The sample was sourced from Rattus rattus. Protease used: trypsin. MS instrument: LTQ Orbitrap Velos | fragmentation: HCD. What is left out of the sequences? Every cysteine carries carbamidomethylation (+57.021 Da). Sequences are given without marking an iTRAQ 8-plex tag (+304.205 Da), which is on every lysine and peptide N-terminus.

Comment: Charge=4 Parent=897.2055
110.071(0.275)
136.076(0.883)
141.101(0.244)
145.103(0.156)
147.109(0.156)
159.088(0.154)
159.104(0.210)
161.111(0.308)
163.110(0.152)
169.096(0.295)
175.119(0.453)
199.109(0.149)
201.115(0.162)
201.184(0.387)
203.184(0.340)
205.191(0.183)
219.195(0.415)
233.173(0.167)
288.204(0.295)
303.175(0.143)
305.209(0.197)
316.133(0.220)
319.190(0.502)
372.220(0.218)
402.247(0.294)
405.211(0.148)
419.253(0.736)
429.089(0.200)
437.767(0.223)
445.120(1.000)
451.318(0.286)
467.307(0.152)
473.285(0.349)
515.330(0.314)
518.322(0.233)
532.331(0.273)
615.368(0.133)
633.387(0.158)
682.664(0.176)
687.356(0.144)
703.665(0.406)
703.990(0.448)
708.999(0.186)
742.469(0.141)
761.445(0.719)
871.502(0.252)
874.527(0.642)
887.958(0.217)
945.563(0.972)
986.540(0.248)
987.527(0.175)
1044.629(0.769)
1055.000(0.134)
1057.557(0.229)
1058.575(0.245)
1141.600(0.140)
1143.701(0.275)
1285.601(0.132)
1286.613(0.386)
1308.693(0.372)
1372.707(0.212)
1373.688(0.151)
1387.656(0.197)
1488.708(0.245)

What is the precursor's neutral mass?
3584.793 Da; that is (m/z − 1.00728) times 4.

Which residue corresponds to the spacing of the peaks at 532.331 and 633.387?
Peak-to-peak difference 101.056; matches threonine (T), residue mass 101.048.

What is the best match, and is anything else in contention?
NITQIAVVM(ox)GSCTAGGAYVPAM(ox)ADENIIVQR
Reliability: 99%
Could also be: none close

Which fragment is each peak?
- immonium Y, 136.076
- internal-PA-CO, 141.101
- internal-PA, 169.096
- y1, 175.119
- y2, 303.175
- whole tag, 305.209
- internal-PAM(ox), 316.133
- y3, 402.247
- b1, 419.253
- y4, 515.330
- b2, 532.331
- b3-H2O, 615.368
- b3, 633.387
- y6, 742.469
- b4, 761.445
- y7, 871.502
- b5, 874.527
- b6, 945.563
- y8, 986.540
- y8 13C, 987.527
- b7, 1044.629
- y9, 1057.557
- y9 13C, 1058.575
- b8, 1143.701
- y12-CH4SO, 1308.693
- y12, 1372.707

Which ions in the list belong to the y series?
y1, y2, y3, y4, y6, y7, y8, y9 and y12.